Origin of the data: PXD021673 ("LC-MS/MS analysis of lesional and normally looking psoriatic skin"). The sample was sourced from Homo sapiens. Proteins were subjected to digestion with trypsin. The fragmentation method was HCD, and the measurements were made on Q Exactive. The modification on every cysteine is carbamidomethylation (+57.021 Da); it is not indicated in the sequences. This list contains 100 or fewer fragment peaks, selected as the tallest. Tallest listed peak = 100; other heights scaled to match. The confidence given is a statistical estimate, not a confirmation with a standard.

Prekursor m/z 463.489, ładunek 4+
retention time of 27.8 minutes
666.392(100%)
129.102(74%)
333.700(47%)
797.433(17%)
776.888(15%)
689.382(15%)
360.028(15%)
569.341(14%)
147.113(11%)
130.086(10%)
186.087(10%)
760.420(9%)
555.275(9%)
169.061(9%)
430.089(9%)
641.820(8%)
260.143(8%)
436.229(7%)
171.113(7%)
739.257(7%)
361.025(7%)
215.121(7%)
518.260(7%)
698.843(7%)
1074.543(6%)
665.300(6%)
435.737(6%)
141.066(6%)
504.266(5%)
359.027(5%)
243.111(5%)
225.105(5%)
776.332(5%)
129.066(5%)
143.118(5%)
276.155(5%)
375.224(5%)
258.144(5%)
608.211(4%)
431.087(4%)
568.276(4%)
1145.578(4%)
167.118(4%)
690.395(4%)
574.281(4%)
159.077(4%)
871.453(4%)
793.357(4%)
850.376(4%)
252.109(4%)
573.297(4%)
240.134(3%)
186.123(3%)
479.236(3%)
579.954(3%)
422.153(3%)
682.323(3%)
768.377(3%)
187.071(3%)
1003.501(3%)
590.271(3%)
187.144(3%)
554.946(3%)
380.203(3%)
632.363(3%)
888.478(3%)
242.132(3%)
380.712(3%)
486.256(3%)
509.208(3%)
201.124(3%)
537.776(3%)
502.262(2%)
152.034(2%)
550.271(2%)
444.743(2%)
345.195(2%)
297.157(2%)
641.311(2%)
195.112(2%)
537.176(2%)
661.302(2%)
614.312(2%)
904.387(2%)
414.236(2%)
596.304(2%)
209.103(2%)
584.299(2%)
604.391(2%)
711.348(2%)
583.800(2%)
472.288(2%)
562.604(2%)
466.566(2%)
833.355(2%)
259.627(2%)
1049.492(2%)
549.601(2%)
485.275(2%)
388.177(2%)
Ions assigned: [(129.102, "y1-H2O"), (130.086, "y1-NH3"), (143.118, "a2"), (147.113, "y1"), (171.113, "b2"), (243.111, "int GQG"), (258.144, "y2-H2O"), (276.155, "y2"), (345.195, "y6²⁺"), (375.224, "y3"), (380.712, "y7²⁺"), (414.236, "int GKEV"), (435.737, "y8-H2O²⁺"), (436.229, "y8-NH3²⁺"), (444.743, "y8²⁺"), (486.256, "y4-H2O"), (504.266, "y4"), (518.260, "y15³⁺"), (537.776, "y10²⁺"), (573.297, "y11²⁺"), (579.954, "y17³⁺"), (632.363, "y5"), (641.820, "y12²⁺"), (689.382, "y6"), (698.843, "y13²⁺"), (760.420, "y7"), (768.377, "y15-NH3²⁺"), (776.888, "y15²⁺"), (871.453, "y8-NH3"), (888.478, "y8"), (1003.501, "y9"), (1074.543, "y10"), (1145.578, "y11")]
Top candidate: LGQGVNHAADQAGKEVEK
Estimated confidence: near certain, 99%
Mods: none
Chemical formula: C77H127N25O28
Intensity explained: 37%
Taxon: Homo sapiens
Neutral mass: 1849.927 Da
Order taken from the database: G4-V5